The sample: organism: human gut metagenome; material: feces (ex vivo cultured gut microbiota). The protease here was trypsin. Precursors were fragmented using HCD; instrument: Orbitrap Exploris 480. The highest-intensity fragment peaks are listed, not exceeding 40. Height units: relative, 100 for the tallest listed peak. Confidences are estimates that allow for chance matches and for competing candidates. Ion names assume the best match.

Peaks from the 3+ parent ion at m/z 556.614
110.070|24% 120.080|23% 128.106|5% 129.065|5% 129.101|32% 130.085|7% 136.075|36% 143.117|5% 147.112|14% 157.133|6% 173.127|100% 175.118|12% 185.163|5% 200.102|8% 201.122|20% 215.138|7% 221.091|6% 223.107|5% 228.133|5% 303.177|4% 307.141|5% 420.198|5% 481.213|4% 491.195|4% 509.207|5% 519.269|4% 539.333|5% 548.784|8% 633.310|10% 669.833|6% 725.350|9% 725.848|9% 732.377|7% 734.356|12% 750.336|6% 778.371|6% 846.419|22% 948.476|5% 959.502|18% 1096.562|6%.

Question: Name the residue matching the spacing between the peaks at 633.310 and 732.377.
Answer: Gap: 99.067 | Match: valine (V) | Residue mass: 99.068

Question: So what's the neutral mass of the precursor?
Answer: 1666.820 Da, the result of (m/z minus 1.00728) times 3.

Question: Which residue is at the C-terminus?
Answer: It is arginine (R).

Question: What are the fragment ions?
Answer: 175.12 (y1), 420.20 (y3), 519.27 (y4), 633.31 (y5), 732.38 (y6), 846.42 (y7), 959.50 (y8), 1096.56 (y9), 548.78 (y9(2+)), 669.83 (y12(2+)), 734.36 (y13(2+)), 201.12 (b2), 725.35 (y13-H2O(2+)), 725.85 (y13-NH3(2+)), 173.13 (a2), 228.13 (internal LN), 110.07 (Imm-H)

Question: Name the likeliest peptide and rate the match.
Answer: SIEGGQHLNVNVMNR
Est. probability: 99%
Other possibilities: none found

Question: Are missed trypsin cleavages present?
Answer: Zero.